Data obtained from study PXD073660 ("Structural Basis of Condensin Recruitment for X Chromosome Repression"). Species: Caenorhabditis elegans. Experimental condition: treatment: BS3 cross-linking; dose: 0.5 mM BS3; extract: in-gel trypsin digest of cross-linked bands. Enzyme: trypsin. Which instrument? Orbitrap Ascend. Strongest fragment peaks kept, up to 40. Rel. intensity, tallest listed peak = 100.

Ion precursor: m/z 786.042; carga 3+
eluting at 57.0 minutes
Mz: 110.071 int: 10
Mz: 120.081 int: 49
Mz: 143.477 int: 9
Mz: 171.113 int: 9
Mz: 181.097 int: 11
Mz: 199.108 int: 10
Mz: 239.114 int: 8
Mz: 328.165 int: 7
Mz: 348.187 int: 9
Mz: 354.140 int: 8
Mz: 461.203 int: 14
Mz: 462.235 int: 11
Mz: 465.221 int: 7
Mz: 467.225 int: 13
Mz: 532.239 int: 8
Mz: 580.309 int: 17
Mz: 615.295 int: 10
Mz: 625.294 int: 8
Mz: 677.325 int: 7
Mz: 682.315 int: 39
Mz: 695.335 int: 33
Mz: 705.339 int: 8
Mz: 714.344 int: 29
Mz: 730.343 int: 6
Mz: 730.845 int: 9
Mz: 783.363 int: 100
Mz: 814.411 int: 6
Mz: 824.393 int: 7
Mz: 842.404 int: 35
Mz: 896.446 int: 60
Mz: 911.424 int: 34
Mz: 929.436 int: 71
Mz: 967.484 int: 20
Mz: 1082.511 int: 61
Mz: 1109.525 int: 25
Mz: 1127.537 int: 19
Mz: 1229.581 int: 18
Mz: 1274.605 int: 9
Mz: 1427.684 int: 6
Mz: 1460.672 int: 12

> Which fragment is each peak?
{"H immonium": 110.071, "F immonium": 120.081, "int. PT-CO": 171.113, "int. PT-H2O": 181.097, "int. PT": 199.108, "b2+": 239.114, "y4+": 348.187, "b3+": 354.140, "int. PTFN(+0.98)": 461.203, "y5+": 462.235, "b8++": 465.221, "b4+": 467.225, "int. PTFN(+0.98)A": 532.239, "b5+": 580.309, "y12++": 615.295, "y6+": 625.294, "b6-H2O+": 677.325, "y7+": 682.315, "b6+": 695.335, "y14-H2O++": 705.339, "y14++": 714.344, "b13++": 730.845, "y8+": 783.363, "a7+": 814.411, "b7-H2O+": 824.393, "b7+": 842.404, "y9+": 896.446, "b8-H2O+": 911.424, "b8+": 929.436, "y10+": 967.484, "y11+": 1082.511, "b10-H2O+": 1109.525, "b10+": 1127.537, "y12+": 1229.581, "b11+": 1274.605, "y14+": 1427.684, "b13+": 1460.672}

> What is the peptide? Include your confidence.
HTDILDFSPTFN(+0.98)AITGYNGSGK, 0.99

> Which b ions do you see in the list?
b2, b3, b4, b5, b6, b7, b8, b10, b11 and b13.

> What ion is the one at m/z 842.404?
m/z 842.404 represents b7+, namely the first 7 residues (HTDILDF), charge 1+.

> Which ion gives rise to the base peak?
m/z 783.363 is y8+: the last 8 residues (TGYNGSGK), charge 1+.